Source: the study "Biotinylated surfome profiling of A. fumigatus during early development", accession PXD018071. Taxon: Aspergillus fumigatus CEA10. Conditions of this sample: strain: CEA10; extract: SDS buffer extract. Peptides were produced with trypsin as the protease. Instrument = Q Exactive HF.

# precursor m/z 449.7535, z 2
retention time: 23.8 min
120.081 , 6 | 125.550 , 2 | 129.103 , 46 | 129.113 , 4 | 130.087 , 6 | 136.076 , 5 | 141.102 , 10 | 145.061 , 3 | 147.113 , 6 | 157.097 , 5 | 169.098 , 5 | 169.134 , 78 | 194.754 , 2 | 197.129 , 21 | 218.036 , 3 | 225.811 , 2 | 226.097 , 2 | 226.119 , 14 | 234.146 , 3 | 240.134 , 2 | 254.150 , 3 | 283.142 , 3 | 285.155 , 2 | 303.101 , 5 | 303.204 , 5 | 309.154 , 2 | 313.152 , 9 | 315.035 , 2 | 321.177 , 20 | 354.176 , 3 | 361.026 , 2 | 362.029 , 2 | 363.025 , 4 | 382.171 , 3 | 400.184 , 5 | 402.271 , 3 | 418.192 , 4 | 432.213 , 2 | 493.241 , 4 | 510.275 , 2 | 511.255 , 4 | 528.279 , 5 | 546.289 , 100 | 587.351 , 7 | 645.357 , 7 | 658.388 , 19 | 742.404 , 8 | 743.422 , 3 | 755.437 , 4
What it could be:
1) GVPVPQSSK	secure
PTMs: none; Calculated monoisotopic mass: 897.4920 Da; Matched intensity: 73%; Cleavages seen: 6 of 8; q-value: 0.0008; Protein's organism: Aspergillus fumigatus; Order not fixed by the main ion series: G1-V2, P5-Q6
Interpreted peaks: 129.103: a2; 130.087: y1-NH3; 147.113: y1; 157.097: b2; 169.134: VP-CO internal; 197.129: VP internal; 226.119: PQ internal; 234.146: y2; 254.150: b3; 313.152: PQS internal; 321.177: y3; 400.184: PQSS internal; 432.213: y4-NH3; 528.279: y5-H2O; 546.289: y5; 645.357: y6; 742.404: y7